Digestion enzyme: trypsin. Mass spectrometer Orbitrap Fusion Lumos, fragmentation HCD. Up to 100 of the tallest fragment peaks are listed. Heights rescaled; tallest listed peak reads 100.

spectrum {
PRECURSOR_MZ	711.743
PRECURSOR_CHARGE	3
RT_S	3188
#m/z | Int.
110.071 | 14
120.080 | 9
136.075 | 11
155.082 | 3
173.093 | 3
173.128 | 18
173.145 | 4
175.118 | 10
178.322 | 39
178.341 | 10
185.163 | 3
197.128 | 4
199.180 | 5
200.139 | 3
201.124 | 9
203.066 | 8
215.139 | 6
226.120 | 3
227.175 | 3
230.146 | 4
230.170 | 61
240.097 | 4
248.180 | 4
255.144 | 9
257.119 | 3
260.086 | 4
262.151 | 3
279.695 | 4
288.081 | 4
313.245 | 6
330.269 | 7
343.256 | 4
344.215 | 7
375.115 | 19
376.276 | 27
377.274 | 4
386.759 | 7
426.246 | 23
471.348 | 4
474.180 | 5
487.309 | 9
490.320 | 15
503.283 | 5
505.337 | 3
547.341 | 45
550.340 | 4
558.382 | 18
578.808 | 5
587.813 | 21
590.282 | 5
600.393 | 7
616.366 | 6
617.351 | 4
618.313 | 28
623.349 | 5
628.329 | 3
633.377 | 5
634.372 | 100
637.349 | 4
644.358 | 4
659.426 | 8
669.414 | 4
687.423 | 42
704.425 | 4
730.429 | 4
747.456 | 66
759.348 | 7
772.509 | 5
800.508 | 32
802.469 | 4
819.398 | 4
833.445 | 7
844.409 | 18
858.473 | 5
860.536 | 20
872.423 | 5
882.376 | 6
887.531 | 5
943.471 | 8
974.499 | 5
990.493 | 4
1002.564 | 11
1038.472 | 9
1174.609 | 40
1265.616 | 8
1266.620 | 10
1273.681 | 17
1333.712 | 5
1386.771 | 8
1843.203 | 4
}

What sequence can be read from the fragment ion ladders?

Charge 3+ and m/z 711.743 put the neutral mass of the precursor at 2132.207 Da.

y series | from C-terminus | start H2O + H+ (19.018):
y1 376.276: +357.258 = K(+229.16)
y2 490.320: +114.044 = N
y3 547.341: +57.021 = G
y4 634.372: +87.031 = S
y5 747.456: +113.084 = L/I
y6 860.536: +113.080 = L/I
y 1333.712: +473.176 = an unread stretch
From the last y ion to the whole peptide (MH+): 799.50 = an unread stretch

b ions read from the N-terminal end; the starting point is a proton (1.007):
b2 201.124: +200.117 = perhaps L/I + S, or T + V (order unknown)
b3 558.382: +357.258 = K(+229.16)
b4 687.423: +129.041 = E
b5 800.508: +113.085 = L/I
b6 887.531: +87.023 = S
b7 1002.564: +115.033 = D
b9 1174.609: +172.045 = perhaps D + G (order unknown)
b10 1273.681: +99.072 = V
b11 1386.771: +113.090 = L/I

Partial sequence: <gap 200.117>K(+229.16)ELSD<gap 172.045>VLLSGNK(+229.16). Mass does not tell L from I, so L stands for either.

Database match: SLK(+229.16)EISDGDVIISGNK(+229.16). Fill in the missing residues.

SL weighs 200.116, for the gap of 200.117.
GD weighs 172.048, for the gap of 172.045.
Its calculated mass is 2132.209 Da, and the precursor gives 2132.207.

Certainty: secure
Annotated peaks: 634.37 = y4, 747.46 = y5, 230.17 = tag ion, 547.34 = y3, 687.42 = b4, 1174.61 = b9, 800.51 = b5, 376.28 = y1, 587.81 = b9++, 860.54 = y6, 375.12 = internal-SDGD, 558.38 = b3, 173.13 = a2, 1273.68 = b10, 490.32 = y2, 1002.56 = b7, 487.31 = internal-K(+229.16)E, 201.12 = b2, 659.43 = a4, 203.07 = internal-SD, 1386.77 = b11, 344.22 = b4++, 600.39 = internal-LK(+229.16)E, 616.37 = y4-H2O, 578.81 = b9-H2O++, 772.51 = a5, 199.18 = internal-II-CO, 1333.71 = y11, 887.53 = b6, 669.41 = b4-H2O, 617.35 = y4-NH3, 637.35 = b10++, 279.70 = b3++, 471.35 = internal-LK(+229.16), 260.09 = internal-SDG, 288.08 = internal-DGD, 730.43 = y5-NH3, 227.18 = internal-II